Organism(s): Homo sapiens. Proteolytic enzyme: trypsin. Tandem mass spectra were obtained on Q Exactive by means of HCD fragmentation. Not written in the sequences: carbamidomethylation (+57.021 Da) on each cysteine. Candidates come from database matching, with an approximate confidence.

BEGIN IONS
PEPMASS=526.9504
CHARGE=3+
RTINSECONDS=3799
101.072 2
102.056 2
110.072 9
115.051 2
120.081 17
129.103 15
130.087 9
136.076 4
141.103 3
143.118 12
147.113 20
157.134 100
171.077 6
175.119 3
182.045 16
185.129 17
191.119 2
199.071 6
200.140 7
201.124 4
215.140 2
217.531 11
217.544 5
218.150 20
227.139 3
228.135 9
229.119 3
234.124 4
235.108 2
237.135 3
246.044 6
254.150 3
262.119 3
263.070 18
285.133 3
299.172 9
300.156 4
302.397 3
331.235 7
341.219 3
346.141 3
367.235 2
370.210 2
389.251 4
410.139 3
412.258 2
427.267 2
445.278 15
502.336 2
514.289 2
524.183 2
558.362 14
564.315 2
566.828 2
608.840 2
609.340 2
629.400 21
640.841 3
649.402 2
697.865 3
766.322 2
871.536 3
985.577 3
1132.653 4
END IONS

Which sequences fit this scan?
AIDM[Oxidation]FNK[GG]AINLAK (0.99)

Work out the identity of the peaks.
m/z 147.113: y1 +K
m/z 218.150: y2 +A
m/z 331.235: y3 +L
m/z 445.278: y4 +N
m/z 558.362: y5 +I
m/z 629.400: y6 +A
m/z 871.536: y7 +K[GG]
m/z 985.577: y8 +N
m/z 1132.653: y9 +F
m/z 566.828: y9^2
m/z 697.865: y11^2 +DM[Oxidation]
m/z 185.129: b2 +AI
m/z 300.156: b3 +D
m/z 129.103: y1-H2O
m/z 130.087: y1-NH3
m/z 200.140: y2-H2O
m/z 201.124: y2-NH3
m/z 427.267: y4-H2O
m/z 157.134: a2
m/z 228.135: int IN
m/z 229.119: int ID
m/z 234.124: int FN-CO
m/z 262.119: int FN
m/z 263.070: int DM[Oxidation]
m/z 299.172: int AIN
m/z 341.219: int INL
m/z 410.139: int DM[Oxidation]F
m/z 412.258: int AINL
m/z 524.183: int DM[Oxidation]FN
m/z 120.081: immonium F

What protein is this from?
Mitochondrial import receptor subunit TOM70 (TOMM70, O94826), residues 564 to 576.

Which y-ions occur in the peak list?
y1, y2, y3, y4, y5, y6, y7, y8, y9 and y11.

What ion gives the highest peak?
What appears at m/z 157.134 is a2, namely the first 2 residues (AI), charge 1+, minus CO.

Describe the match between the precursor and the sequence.
m/z (calc) = 526.9485; error = +3.7 ppm.